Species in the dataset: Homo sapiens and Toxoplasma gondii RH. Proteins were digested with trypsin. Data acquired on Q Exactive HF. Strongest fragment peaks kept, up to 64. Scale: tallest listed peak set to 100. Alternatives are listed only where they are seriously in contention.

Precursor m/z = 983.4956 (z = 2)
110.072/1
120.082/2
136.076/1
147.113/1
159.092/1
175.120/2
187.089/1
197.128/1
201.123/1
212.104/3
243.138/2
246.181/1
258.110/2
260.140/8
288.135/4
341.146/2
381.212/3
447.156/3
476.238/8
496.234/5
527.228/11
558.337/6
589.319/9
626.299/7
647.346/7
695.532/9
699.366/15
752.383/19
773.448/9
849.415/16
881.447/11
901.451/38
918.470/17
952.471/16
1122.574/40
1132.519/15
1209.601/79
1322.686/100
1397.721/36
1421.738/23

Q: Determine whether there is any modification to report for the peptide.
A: No modification to report.

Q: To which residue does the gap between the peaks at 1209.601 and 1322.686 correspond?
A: The interval measures 113.085 and matches leucine or isoleucine (L/I), residue mass 113.084.

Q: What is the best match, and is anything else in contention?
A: TWEGAVLSGLAEYIDDVK 99%

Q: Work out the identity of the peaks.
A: 136.076 Y immonium, 147.113 y1+, 159.092 W immonium, 201.123 internal LS, 246.181 y2+, 258.110 internal EGA, 260.140 a2+, 288.135 b2+, 476.238 y4+, 527.228 b5-H2O+, 589.319 y5+, 626.299 b6-H2O+, 752.383 y6+, 901.451 b9+, 952.471 y8+, 1122.574 y10+, 1209.601 y11+, 1322.686 y12+, 1421.738 y13+

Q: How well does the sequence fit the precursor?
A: Theory gives m/z 983.4938; the error is then +1.8 ppm.

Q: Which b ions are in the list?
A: b2 and b9.

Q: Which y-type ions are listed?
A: y1, y2, y4, y5, y6, y8, y10, y11, y12 and y13.